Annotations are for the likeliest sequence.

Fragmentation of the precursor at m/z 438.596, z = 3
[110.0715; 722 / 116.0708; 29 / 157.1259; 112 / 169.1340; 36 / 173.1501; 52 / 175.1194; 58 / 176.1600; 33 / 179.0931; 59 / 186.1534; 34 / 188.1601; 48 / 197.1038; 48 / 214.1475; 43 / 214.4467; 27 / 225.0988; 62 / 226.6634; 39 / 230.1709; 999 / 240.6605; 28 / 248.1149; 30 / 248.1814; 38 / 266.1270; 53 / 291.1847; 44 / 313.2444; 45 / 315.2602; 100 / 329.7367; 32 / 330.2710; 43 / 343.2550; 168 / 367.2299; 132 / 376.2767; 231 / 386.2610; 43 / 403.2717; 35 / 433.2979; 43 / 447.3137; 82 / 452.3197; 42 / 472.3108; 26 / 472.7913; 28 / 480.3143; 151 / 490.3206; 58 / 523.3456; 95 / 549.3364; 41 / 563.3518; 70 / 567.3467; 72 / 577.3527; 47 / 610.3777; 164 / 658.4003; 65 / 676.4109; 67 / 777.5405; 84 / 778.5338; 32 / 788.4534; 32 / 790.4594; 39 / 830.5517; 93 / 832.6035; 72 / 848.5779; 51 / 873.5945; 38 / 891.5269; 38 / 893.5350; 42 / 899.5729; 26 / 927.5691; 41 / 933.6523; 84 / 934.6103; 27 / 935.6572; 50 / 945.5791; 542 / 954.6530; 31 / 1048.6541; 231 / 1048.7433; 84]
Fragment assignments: 376.2767 y1 +K[+229.1629]; 523.3456 y2 +F; 610.3777 y3 +S; 343.2550 b1 +[+229.1629]-I; 480.3143 b2 +H; 240.6605 b2++; 567.3467 b3 +S; 549.3364 b3-H2O; 315.2602 a1; 452.3197 a2; 110.0715 imm. H; 230.1709 tag ion
Rank 1: [+229.1629]-IHSHSFK[+229.1629]
Probability correct: 98%
Monoisotopic mass: 1312.7658 Da | Explained intensity: 46% | From protein: Fibronectin type-III domain-containing protein 3A (FNDC3A, Q9Y2H6) | Precursor neutral mass: 1312.766 Da

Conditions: The analysed material came from Homo sapiens. Sample details: strain: iPSC line with NKX2-1 GFP and SFTPC tdTomato reporters; material: iPSC-derived alveolar epithelial type 2 cells; genotype: doxycycline-inducible KRAS G12D in AAVS1; extract: whole proteome; tmt mix: doxycycline vs vehicle. Protease used: trypsin. The data come from Q Exactive HF-X. Multiply charged fragments may be listed at their singly charged m/z, since the data were charge-deconvoluted.